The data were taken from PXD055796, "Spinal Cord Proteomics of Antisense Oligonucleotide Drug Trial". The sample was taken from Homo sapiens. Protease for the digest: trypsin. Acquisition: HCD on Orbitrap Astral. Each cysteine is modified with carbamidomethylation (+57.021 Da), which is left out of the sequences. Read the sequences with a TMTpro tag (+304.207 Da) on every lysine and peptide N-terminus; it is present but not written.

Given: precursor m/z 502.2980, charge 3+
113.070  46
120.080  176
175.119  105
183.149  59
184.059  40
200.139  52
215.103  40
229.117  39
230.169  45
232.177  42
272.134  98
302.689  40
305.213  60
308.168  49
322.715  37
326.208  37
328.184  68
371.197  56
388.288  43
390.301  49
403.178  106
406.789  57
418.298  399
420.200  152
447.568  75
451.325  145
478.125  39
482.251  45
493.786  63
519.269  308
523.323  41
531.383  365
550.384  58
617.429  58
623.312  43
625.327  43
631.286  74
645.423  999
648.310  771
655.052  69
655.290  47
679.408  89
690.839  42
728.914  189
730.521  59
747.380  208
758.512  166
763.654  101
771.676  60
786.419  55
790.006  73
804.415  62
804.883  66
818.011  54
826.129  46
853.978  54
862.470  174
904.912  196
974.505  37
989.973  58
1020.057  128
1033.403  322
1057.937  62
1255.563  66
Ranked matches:
- IINIVEVMNR	0.99
Modifications: only the fixed ones
Molecular formula: C60[13C]7H118N16[15N]2O18S
Error: -3.1 ppm
Share of listed intensity explained: 54%
Bond coverage: 8 of 9
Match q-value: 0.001
Source protein: Autophagy-related protein 101 (ATG101, Q9BSB4)
Residues: 152-161
Ions assigned:
113.070  46 none
120.080  176 none
175.119  105 y1
183.149  59 none
184.059  40 none
200.139  52 none
215.103  40 none
229.117  39 int(VE)
230.169  45 none
232.177  42 none
272.134  98 y2-NH3
302.689  40 none
305.213  60 tag ion
308.168  49 none
322.715  37 none
326.208  37 none
328.184  68 int(VEV)
371.197  56 none
388.288  43 none
390.301  49 a1
403.178  106 y3-NH3
406.789  57 none
418.298  399 b1
420.200  152 y3
447.568  75 none
451.325  145 none
478.125  39 none
482.251  45 none
493.786  63 none
519.269  308 y4
523.323  41 none
531.383  365 b2
550.384  58 none
617.429  58 a3
623.312  43 none
625.327  43 none
631.286  74 y5-NH3
645.423  999 b3
648.310  771 y5
655.052  69 none
655.290  47 none
679.408  89 none
690.839  42 none
728.914  189 none
730.521  59 none
747.380  208 y6
758.512  166 b4
763.654  101 none
771.676  60 none
786.419  55 none
790.006  73 none
804.415  62 none
804.883  66 none
818.011  54 none
826.129  46 none
853.978  54 none
862.470  174 none
904.912  196 none
974.505  37 y8
989.973  58 none
1020.057  128 none
1033.403  322 none
1057.937  62 none
1255.563  66 none